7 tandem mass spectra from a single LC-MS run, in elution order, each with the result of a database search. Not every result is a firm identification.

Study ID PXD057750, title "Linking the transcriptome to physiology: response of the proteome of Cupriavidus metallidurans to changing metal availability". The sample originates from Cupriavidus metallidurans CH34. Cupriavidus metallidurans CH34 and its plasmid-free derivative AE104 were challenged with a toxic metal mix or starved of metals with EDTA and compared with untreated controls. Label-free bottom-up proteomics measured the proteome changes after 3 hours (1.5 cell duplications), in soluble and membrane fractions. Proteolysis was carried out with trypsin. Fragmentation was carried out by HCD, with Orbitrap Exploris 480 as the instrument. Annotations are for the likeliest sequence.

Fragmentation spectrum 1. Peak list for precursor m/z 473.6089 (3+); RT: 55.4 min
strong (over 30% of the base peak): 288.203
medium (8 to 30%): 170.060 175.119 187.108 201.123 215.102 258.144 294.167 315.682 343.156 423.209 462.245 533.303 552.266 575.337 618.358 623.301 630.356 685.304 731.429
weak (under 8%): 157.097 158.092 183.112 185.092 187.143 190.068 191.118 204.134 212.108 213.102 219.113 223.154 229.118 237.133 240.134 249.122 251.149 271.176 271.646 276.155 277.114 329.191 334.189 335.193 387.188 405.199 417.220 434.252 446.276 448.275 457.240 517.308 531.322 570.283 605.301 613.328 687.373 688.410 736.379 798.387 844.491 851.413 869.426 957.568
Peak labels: {"y1-NH3": 158.092, "y1": 175.119, "y6^2": 315.682, "internal PVH": 334.189, "a4": 434.252, "y4": 446.276, "b4": 462.245, "y5": 533.303, "b5": 575.337, "y6-NH3": 613.328, "y6": 630.356, "b6": 688.410, "y8": 844.491, "y9": 957.568}
Possible sequences:
#1 (+57.02)-APVHILTPSATVR - 65%
#2 APVH(+57.02)ILTPSATVR - 5%
Measured neutral mass: 1417.805 Da

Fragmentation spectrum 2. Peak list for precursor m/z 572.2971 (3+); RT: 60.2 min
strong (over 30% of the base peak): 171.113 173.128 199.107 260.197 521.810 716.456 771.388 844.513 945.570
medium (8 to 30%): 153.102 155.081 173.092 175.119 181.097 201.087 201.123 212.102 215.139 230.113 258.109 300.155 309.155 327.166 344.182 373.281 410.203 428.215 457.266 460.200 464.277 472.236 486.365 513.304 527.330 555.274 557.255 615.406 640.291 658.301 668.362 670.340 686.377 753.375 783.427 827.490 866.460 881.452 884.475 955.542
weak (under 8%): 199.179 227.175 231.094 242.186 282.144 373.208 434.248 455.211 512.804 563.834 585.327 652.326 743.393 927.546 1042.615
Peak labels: none
Possible sequences: unassigned
Measured neutral mass: 1713.869 Da

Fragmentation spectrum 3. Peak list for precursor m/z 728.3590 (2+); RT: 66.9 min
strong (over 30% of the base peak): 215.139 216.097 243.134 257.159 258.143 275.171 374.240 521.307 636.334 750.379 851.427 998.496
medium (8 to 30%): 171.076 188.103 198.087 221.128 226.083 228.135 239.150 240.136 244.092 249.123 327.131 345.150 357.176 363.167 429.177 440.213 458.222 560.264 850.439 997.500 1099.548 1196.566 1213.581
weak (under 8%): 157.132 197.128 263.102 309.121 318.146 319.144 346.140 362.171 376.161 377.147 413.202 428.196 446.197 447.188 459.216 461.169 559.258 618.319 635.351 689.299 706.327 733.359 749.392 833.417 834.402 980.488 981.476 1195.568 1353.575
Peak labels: {"internal NT-CO": 188.103, "internal NT-H2O": 198.087, "a2": 215.139, "internal NT": 216.097, "internal TF-CO": 221.128, "internal EN-H2O": 226.083, "internal VQ": 228.135, "b2": 243.134, "internal EN": 244.092, "internal TF": 249.123, "y2-H2O": 257.159, "y2-NH3": 258.143, "internal N(+0.98)F": 263.102, "y2": 275.171, "b3": 357.176, "internal N(+0.98)FV": 362.171, "internal NTF": 363.167, "y3": 374.240, "internal NN(+0.98)F": 377.147, "b4-H2O": 440.213, "b4": 458.222, "y4": 521.307, "y5": 636.334, "y6-NH3": 733.359, "y6": 750.379, "y7-H2O": 833.417, "y7-NH3": 834.402, "y7": 851.427, "y8-H2O": 980.488, "y8-NH3": 981.476, "y8": 998.496, "y9": 1099.548, "y10-H2O": 1195.568, "y10-NH3": 1196.566, "y10": 1213.581}
Possible sequences:
#1 LENTFTNN(+0.98)FVQK - 80%
#2 LENTFTN(+0.98)NFVQK - 15%
Taxon: Cupriavidus metallidurans
Measured neutral mass: 1454.703 Da

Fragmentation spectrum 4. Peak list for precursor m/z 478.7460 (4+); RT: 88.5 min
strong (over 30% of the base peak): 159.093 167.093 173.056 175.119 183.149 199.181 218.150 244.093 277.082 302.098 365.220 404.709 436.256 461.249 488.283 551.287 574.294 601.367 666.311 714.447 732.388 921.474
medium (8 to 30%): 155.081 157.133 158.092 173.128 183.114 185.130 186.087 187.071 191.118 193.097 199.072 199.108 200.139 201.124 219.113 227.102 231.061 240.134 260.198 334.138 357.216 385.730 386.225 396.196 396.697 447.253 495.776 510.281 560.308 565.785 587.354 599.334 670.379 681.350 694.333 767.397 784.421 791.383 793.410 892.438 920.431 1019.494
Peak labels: {"imm W": 159.093, "y3^2": 183.114, "y2-H2O": 200.139, "y2-NH3": 201.124, "y2": 218.150, "internal DDA": 302.098, "internal DAF": 334.138, "b3": 357.216, "y3": 365.220, "b6-NH3^2": 396.196, "b6^2": 404.709, "y4": 436.256, "b7^2": 461.249, "y5": 551.287, "b9-NH3^2": 565.785, "b9^2": 574.294, "y6": 666.311, "b11^2": 681.350, "b6-NH3": 791.383, "y15^2": 892.438}
Possible sequences:
#1 KVEWAH(+57.02)LPEVDDAFAK - 60%
#2 K(+57.02)VEWAHLPEVDDAFAK - 10%
Measured neutral mass: 1910.955 Da

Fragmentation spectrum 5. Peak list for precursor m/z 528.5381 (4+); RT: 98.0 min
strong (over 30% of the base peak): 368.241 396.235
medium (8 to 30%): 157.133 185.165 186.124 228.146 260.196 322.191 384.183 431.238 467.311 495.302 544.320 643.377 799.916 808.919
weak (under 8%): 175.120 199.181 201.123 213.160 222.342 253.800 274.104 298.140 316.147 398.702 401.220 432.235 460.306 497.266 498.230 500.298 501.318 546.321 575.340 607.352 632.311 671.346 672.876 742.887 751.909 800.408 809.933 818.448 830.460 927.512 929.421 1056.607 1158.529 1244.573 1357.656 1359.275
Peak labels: {"b2": 228.146, "y2": 260.196, "internal N(+0.98)GT": 274.104, "internal PEA": 298.140, "a4": 368.241, "b4": 396.235, "a5": 467.311, "b5": 495.302, "y5": 575.340, "b12-H2O^2": 632.311, "y14-NH3^2": 742.887, "y15-H2O^2": 799.916, "y15-NH3^2": 800.408, "y15^2": 808.919}
Possible sequences:
#1 RAPAVN(+0.98)GTMRPEAALDSLLK - 90%
Calculated monoisotopic mass: 2110.1205 Da
Backbone bonds with an ion: 5 of 19
Taxon: Cupriavidus metallidurans
Measured neutral mass: 2110.123 Da

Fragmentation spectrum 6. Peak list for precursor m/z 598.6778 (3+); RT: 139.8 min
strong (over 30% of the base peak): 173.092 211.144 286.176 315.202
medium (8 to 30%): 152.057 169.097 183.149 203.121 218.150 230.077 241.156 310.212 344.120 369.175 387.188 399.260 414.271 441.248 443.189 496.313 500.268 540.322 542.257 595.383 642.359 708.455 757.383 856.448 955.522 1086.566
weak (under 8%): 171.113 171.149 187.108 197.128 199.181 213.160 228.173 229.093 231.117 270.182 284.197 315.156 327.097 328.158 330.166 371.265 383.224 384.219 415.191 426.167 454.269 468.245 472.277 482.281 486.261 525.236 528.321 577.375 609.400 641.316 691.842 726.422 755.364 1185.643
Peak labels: {"internal PA": 169.097, "b2": 173.092, "internal IP-CO": 183.149, "internal VP": 197.128, "internal VM-CO": 203.121, "internal IP": 211.144, "internal LV": 213.160, "y2": 218.150, "internal NN": 229.093, "internal N(+0.98)N": 230.077, "internal VM": 231.117, "b3": 286.176, "internal PLV": 310.212, "y3": 315.202, "internal N(+0.98)NN": 344.120, "a4": 371.265, "b4": 399.260, "y4": 414.271, "internal VN(+0.98)NN": 443.189, "b5": 496.313, "internal PLVMV": 540.322, "b6": 609.400, "y6": 642.359, "y7": 757.383, "y8": 856.448, "y9": 955.522, "y10": 1086.566}
Possible sequences:
#1 TALIPLVMVVN(+0.98)NNVPAK - 95%
Calculated monoisotopic mass: 1793.0121 Da
Backbone bonds with an ion: 13 of 16
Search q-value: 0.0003
Taxon: Cupriavidus metallidurans
Measured neutral mass: 1793.012 Da

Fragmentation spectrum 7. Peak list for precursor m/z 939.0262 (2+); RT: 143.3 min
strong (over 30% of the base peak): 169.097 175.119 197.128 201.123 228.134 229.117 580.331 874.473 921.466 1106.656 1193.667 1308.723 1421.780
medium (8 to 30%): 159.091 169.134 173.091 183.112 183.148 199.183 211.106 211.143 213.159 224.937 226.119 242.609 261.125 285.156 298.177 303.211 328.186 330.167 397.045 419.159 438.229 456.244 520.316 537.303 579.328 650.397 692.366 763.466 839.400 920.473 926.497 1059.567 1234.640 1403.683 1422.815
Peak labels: {"a2": 201.123, "b2-H2O": 211.106, "b2": 229.117, "b3": 328.186, "b4-H2O": 438.229, "b4": 456.244, "y4": 537.303, "y5": 650.397, "y6": 763.466, "y9": 1106.656, "y11": 1308.723, "y12": 1421.780}
Possible sequences:
#1 Q(+0.98)VVQLDSPFVLLFDKK - 98%
Calculated monoisotopic mass: 1876.0346 Da
Backbone bonds with an ion: 8 of 15
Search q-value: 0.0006
Taxon: Cupriavidus metallidurans
Measured neutral mass: 1876.038 Da